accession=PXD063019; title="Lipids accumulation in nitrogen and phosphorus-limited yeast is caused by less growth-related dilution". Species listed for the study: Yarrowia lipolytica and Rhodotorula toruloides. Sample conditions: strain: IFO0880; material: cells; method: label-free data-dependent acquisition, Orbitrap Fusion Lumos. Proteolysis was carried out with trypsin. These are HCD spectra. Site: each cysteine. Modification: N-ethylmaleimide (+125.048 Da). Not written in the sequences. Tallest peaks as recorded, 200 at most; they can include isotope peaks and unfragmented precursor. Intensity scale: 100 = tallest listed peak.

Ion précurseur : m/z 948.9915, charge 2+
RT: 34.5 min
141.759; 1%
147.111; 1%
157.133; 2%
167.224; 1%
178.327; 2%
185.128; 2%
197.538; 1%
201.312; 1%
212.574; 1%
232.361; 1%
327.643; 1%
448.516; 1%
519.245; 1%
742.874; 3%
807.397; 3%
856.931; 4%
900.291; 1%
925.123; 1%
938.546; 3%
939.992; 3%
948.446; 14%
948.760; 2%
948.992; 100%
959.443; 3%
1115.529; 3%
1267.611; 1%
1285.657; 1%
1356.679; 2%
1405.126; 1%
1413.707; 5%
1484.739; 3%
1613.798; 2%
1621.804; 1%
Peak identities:
948.992	precursor++
1413.707	y15
856.931	y18++
939.992	precursor-H2O++
938.546	b10
807.397	y17++
959.443	y10
742.874	y16++
1115.529	y11
1484.739	y16
1613.798	y17
185.128	b2
1356.679	y14
157.133	a2
1285.657	y13
1621.804	b18
519.245	y5
147.111	y1
Proposed peptide: ALVEAGAAVRPGTNAGGEEK (0.99)
Calculated monoisotopic mass: 1895.9701 Da; Mass error: -0.9 ppm; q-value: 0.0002; Residues the ladder does not order: A1-L2, A8-V9, P11-A15, G16-E18